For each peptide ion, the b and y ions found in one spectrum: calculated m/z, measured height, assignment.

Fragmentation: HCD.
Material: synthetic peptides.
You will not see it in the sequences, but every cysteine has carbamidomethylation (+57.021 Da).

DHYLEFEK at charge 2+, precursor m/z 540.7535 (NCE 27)
253.093 / 100 <b2>; 828.414 / 87 <y6>; 483.240 / 40 <y7^2>; 416.156 / 30 <b3>; 665.350 / 30 <y5>; 147.113 / 22 <y1>
658.283 / 19 <b5>; 423.224 / 15 <y3>; 934.394 / 13 <b7>; 552.266 / 12 <y4>; 805.352 / 12 <b6>; 529.241 / 10 <b4>
276.155 / 8 <y2>

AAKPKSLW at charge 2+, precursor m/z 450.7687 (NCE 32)
630.361 / 100 <y5>; 205.097 / 59 <y1>; 758.456 / 21 <y6>; 696.440 / 16 <b7>; 379.732 / 13 <y6^2>; 143.081 / 9 <b2>
533.308 / 9 <y4>; 318.181 / 6 <y2>; 583.356 / 6 <b6>; 415.250 / 4 <y7^2>; 829.493 / 4 <y7>; 271.176 / 3 <b3>
315.684 / 3 <y5^2>; 348.724 / 3 <b7^2>; 496.324 / 2 <b5>

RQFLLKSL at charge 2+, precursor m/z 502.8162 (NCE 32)
658.404 / 100 <b5>; 786.498 / 50 <b6>; 437.269 / 41 <b7^2>; 545.319 / 37 <b4>; 219.134 / 29 <y2>; 347.229 / 12 <y3>
432.235 / 11 <b3>; 132.102 / 9 <y1>; 285.167 / 2 <b2>; 273.163 / 1 <b4^2>; 393.753 / 1 <b6^2>; 460.313 / 1 <y4>
873.531 / 1 <b7>

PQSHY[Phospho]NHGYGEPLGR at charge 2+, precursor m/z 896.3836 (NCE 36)
442.277 / 100 <y4>; 848.426 / 78 <y8>; 1099.528 / 47 <y10>; 985.485 / 40 <y9>; 783.828 / 32 <y13^2>; 628.341 / 29 <y6>
175.119 / 26 <y1>; 226.119 / 25 <b2>; 1342.558 / 24 <y11>; 791.405 / 18 <y7>; 807.282 / 17 <b6>; 450.210 / 15 <b4>
313.151 / 8 <b3>; 671.782 / 8 <y11^2>; 693.239 / 8 <b5>; 1350.490 / 8 <b11>; 232.140 / 7 <y2>; 740.312 / 7 <y12^2>
944.341 / 7 <b7>; 571.320 / 6 <y5>; 675.749 / 5 <b11^2>

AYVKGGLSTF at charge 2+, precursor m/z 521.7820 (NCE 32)
166.086 / 100 <y1>; 235.108 / 46 <b2>; 808.456 / 42 <y8>; 267.134 / 36 <y2>; 709.388 / 27 <y7>; 689.398 / 18 <b7>
776.430 / 14 <b8>; 334.176 / 8 <b3>; 877.478 / 8 <b9>; 576.314 / 7 <b6>; 971.520 / 3 <y9>; 354.166 / 2 <y3>
486.263 / 2 <y9^2>; 519.293 / 2 <b5>; 581.293 / 2 <y6>

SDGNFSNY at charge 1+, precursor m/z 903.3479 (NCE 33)
521.199 / 100 <b5>; 374.131 / 85 <b4>; 203.066 / 57 <b2>; 296.124 / 29 <y2>; 260.088 / 24 <b3>; 608.231 / 20 <b6>
383.156 / 14 <y3>; 182.081 / 7 <y1>

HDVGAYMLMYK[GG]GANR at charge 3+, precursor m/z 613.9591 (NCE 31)
417.220 / 100 <y4>; 822.422 / 99 <y6>; 774.324 / 95 <b7>; 643.283 / 87 <b6>; 953.462 / 80 <y7>; 659.358 / 67 <y5>
887.408 / 55 <b8>; 411.714 / 30 <y6^2>; 480.220 / 27 <b5>; 1066.546 / 27 <y8>; 1018.448 / 21 <b9>; 253.093 / 20 <b2>
477.235 / 15 <y7^2>; 175.119 / 10 <y1>; 330.183 / 10 <y5^2>; 360.199 / 8 <y3>; 387.666 / 8 <b7^2>; 444.208 / 8 <b8^2>
289.162 / 7 <y2>; 352.162 / 7 <b3>; 1181.512 / 7 <b10>; 1197.587 / 5 <y9>; 533.777 / 4 <y8^2>; 409.183 / 3 <b4>
712.328 / 3 <b11^2>; 322.145 / 2 <b6^2>; 599.297 / 2 <y9^2>; 744.858 / 1 <y12^2>

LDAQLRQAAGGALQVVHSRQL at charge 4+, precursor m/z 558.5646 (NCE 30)
632.860 / 100 <y12^2>; 739.421 / 83 <y6>; 633.352 / 68 <b13^2>; 640.353 / 67 <y5>; 668.378 / 67 <y13^2>; 602.015 / 45 <y17^3>
838.489 / 36 <y7>; 540.320 / 34 <y9^2>; 503.294 / 31 <y4>; 229.118 / 27 <b2>; 966.548 / 25 <y8>; 564.320 / 24 <y16^3>
604.349 / 22 <y11^2>; 132.102 / 21 <y1>; 697.399 / 17 <b6>; 320.680 / 16 <y5^2>; 370.214 / 16 <y6^2>; 483.778 / 16 <y8^2>
967.532 / 16 <b9>; 1024.553 / 16 <b10>; 512.780 / 13 <b10^2>; 413.233 / 12 <b7^2>; 448.751 / 12 <b8^2>; 575.838 / 12 <y10^2>
703.897 / 12 <y14^2>; 576.810 / 11 <b12^2>; 896.495 / 11 <b8>; 419.748 / 9 <y7^2>; 300.155 / 8 <b3>; 658.033 / 8 <b19^3>
825.458 / 8 <b7>; 428.214 / 7 <b4>; 484.270 / 7 <b9^2>; 349.203 / 6 <b6^2>; 1079.632 / 6 <y9>; 260.160 / 5 <y2>

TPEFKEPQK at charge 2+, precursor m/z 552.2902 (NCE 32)
501.766 / 100 <y8^2>; 372.224 / 43 <y3>; 776.430 / 34 <y6>; 905.473 / 29 <y7>; 199.108 / 25 <b2>; 147.113 / 16 <y1>
629.362 / 15 <y5>; 328.150 / 12 <b3>; 732.356 / 11 <b6>; 501.267 / 9 <y4>; 453.240 / 6 <y7^2>; 1002.525 / 6 <y8>
475.219 / 5 <b4>; 603.314 / 5 <b5>; 957.468 / 5 <b8>; 275.171 / 3 <y2>; 479.237 / 3 <b8^2>; 388.719 / 2 <y6^2>
415.208 / 1 <b7^2>

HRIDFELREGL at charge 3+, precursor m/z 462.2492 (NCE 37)
261.643 / 100 <b4^2>; 587.351 / 42 <y5>; 522.278 / 27 <b4>; 474.267 / 20 <y4>; 716.394 / 20 <y6>; 132.102 / 18 <y1>
863.462 / 15 <y7>; 147.587 / 12 <b2^2>; 294.167 / 10 <b2>; 399.698 / 10 <b6^2>; 624.341 / 9 <y10^2>; 669.347 / 9 <b5>
798.389 / 9 <b6>; 456.240 / 8 <b7^2>; 335.177 / 7 <b5^2>; 627.323 / 4 <b10^2>; 978.489 / 4 <y8>; 189.123 / 3 <y2>
204.129 / 3 <b3^2>; 534.291 / 3 <b8^2>; 546.290 / 3 <y9^2>; 598.812 / 3 <b9^2>; 407.251 / 2 <b3>; 911.473 / 1 <b7>
1091.573 / 1 <y9>